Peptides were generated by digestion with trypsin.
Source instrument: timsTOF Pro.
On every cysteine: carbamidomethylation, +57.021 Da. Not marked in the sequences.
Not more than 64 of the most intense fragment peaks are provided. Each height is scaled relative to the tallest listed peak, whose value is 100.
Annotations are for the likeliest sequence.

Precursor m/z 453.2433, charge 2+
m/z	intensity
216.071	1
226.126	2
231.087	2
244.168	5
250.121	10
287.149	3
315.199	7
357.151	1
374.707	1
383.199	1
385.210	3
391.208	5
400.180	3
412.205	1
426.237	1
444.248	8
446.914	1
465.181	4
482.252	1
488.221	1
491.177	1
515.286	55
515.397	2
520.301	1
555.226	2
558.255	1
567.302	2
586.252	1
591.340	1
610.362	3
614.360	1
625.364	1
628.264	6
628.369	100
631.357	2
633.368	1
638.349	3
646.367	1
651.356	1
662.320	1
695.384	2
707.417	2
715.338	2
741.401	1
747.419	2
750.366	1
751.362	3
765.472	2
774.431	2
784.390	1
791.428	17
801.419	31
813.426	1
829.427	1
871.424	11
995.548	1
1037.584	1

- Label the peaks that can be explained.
  y2	244.168
a2	250.121
y3	315.199
int LAEA	385.210
y4-H2O	426.237
y4	444.248
y5	515.286
y6-H2O	610.362
y6	628.369
b6	662.320
y7	791.428

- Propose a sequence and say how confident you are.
  NYLAEAPK
Estimated probability: 99%

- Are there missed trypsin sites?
  It has none.

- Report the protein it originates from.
  Glutathione peroxidase (L917_00117, W2M4D6), residues 190 to 197 (not unique: other genes encoding it, 4).

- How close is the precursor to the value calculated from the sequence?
  The m/z should be 453.2400 in theory, so the error is +7.3 ppm.

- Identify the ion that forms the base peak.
  m/z 628.369: y6, the last 6 residues (LAEAPK), charge 1+.